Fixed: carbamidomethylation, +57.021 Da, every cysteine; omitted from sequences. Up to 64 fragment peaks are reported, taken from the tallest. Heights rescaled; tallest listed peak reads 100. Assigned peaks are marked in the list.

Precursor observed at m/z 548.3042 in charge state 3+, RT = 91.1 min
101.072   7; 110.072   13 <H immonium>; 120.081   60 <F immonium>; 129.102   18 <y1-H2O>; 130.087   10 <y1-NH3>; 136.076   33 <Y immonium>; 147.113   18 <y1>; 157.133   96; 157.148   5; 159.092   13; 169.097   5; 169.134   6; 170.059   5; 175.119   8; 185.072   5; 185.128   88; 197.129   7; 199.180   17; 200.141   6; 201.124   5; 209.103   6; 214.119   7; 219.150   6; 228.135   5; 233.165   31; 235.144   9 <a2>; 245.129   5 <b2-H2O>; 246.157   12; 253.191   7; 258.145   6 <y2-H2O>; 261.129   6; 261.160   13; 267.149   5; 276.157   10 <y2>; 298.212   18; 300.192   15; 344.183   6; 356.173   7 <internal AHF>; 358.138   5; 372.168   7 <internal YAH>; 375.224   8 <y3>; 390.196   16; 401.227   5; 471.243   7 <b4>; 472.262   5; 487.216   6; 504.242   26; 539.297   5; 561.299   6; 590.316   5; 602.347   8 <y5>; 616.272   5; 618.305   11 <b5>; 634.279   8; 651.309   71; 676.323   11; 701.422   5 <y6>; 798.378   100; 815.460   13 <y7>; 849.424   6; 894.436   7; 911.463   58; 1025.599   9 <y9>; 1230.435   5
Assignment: VYAHFPINVNIVEK (confidence 98%)
Modified residues: none | Molecular formula: C78H119N19O20 | Bond coverage: 8 of 13 | Measured neutral mass: 1641.891 Da | Cleavage: one end was not made by the enzyme | Residues the ladder does not order: V1-H4, P6-I7, N10-I11

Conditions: The protein sample was treated with trypsin for digestion. Fragment ions were generated by HCD.